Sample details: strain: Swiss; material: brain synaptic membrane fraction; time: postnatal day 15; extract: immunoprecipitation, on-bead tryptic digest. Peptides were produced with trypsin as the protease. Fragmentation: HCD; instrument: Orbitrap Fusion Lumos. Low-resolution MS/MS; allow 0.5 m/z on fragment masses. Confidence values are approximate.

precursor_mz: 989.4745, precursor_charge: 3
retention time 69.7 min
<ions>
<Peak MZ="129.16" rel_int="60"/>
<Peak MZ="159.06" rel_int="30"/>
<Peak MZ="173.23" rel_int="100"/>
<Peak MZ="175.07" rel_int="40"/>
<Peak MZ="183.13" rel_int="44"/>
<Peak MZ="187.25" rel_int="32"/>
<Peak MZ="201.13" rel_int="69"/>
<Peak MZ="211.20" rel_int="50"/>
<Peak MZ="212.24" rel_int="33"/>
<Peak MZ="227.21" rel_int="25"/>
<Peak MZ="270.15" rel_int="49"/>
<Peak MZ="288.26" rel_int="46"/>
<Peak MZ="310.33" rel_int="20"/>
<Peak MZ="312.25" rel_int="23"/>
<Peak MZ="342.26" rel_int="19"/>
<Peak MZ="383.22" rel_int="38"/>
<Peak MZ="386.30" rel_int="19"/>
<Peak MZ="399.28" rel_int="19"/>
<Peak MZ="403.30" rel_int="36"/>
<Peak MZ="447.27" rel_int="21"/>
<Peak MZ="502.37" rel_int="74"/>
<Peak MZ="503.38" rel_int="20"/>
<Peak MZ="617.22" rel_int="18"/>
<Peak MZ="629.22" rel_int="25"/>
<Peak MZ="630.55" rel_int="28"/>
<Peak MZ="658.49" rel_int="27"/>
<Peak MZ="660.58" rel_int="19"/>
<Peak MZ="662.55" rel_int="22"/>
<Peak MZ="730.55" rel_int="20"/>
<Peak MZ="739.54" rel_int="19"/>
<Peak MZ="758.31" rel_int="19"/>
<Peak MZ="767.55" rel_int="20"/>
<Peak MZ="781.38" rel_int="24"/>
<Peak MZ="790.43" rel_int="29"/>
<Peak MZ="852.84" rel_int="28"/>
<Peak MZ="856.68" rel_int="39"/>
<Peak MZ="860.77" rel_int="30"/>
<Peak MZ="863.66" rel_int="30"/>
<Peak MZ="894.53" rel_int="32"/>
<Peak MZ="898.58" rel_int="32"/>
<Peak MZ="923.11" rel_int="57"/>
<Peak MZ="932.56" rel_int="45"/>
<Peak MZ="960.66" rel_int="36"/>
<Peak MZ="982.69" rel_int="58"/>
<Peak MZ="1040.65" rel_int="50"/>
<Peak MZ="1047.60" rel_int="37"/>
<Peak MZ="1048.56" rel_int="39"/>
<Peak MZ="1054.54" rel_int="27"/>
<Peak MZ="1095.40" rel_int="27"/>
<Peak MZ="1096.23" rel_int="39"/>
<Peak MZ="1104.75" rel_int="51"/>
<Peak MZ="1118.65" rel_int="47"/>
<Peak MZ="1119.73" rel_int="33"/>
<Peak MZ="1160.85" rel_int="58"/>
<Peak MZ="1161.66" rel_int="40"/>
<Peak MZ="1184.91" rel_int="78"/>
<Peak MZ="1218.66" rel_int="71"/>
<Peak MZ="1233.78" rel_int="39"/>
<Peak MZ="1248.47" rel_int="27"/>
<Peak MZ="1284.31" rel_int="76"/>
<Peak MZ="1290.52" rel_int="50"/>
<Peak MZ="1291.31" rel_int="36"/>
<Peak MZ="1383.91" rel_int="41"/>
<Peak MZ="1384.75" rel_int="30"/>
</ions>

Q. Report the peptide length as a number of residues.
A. It contains 27 residues.

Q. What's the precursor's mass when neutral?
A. Mass (neutral) 2965.402 Da, computed as (m/z − 1.00728) × 3.

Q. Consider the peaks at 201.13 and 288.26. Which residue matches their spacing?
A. Between the peaks lies a gap of 87.13, matching serine (S), for which the residue mass is 87.03.

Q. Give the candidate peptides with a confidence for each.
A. SISLMDLQDTHAAQAEHASVMLDVPMR (confidence 99%)

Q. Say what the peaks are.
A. 173.23 is a2+; 175.07 is y1+; 201.13 is b2+; 288.26 is b3+; 386.30 is y3-NH3+; 403.30 is y3+; 502.37 is y4+; 503.38 is y4+ 13C; 617.22 is y5+ or b17+++; 629.22 is b6-H2O+; 730.55 is y6+; 856.68 is b16++; 863.66 is y16++; 960.66 is y8+ or b18++; 982.69 is y18++; 1047.60 is y9+; 1118.65 is y10+; 1119.73 is y10+ 13C; 1160.85 is y21++; 1383.91 is y25++

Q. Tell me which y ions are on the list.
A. y1, y3, y4, y6, y9, y10, y16, y18, y21 and y25.